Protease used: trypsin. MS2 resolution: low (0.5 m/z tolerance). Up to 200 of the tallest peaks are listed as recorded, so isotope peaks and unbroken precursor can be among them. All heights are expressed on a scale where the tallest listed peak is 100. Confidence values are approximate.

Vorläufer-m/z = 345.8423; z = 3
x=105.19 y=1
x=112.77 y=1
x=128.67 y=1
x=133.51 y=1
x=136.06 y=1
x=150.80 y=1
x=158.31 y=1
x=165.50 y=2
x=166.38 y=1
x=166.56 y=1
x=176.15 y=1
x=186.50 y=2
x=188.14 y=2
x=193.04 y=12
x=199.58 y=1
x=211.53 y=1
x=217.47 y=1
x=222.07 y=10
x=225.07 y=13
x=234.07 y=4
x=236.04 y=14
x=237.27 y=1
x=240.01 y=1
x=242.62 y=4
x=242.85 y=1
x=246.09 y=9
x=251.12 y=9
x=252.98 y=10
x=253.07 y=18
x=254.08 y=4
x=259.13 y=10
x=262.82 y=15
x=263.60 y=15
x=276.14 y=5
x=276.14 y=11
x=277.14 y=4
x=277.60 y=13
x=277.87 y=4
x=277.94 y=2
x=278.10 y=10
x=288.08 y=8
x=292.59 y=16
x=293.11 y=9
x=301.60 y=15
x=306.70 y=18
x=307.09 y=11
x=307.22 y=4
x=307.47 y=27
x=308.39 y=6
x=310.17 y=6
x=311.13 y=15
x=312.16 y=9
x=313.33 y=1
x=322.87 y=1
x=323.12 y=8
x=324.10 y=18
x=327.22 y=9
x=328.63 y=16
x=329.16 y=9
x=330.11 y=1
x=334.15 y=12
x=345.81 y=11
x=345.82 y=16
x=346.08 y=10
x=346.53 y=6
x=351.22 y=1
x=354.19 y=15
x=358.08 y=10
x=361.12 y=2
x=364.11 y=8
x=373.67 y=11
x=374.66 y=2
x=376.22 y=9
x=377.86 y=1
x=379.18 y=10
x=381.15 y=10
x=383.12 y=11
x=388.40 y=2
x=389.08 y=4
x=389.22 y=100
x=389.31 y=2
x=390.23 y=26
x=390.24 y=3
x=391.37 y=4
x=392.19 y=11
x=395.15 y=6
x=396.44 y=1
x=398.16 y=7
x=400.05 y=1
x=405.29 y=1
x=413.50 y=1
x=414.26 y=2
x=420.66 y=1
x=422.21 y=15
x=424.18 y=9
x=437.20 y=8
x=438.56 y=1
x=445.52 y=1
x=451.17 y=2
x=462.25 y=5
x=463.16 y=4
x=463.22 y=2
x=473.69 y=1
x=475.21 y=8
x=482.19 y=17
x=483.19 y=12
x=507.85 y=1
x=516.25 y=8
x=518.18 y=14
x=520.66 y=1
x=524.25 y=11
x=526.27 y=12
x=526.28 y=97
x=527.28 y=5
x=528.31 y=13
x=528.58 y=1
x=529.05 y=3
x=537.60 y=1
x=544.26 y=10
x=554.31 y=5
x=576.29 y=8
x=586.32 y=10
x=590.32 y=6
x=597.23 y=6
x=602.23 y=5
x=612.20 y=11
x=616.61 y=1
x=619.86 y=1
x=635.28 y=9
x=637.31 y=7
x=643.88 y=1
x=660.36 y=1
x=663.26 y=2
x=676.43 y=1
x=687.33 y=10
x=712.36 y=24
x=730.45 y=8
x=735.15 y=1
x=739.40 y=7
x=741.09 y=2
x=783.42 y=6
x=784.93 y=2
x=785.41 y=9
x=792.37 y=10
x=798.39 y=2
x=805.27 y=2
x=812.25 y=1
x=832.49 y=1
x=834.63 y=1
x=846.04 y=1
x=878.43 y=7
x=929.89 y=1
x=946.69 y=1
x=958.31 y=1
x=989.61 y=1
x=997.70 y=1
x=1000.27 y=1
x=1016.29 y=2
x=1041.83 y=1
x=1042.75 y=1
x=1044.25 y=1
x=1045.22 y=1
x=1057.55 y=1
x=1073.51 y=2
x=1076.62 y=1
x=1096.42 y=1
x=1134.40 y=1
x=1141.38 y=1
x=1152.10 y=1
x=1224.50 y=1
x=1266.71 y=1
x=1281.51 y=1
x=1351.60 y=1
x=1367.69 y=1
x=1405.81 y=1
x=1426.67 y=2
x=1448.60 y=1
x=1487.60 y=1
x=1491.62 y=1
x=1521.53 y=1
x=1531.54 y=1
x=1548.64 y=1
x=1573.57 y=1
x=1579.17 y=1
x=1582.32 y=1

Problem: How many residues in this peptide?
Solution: It contains 8 residues.

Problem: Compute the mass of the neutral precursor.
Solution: The m/z less the proton mass (1.00728), all multiplied by 3, is 1034.505 Da.

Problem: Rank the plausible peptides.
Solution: DHAWHLTR (98%)

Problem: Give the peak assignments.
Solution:
y3 389.22
y4 526.28
y5 712.36
b2 253.07
b3 or b5++ 324.10
y4++ 263.60
b7-H2O++ 422.21
a2 225.07
y2 276.14
y6++ 392.19
b6++ 381.15
y2-NH3 259.13
y6 783.42
y4 M+1 527.28

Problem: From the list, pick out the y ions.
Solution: y2, y3, y4, y5 and y6.

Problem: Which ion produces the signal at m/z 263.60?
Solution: That peak, m/z 263.60, is y4++: the last 4 residues (HLTR), charge 2+.

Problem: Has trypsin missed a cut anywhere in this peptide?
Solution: The peptide contains none.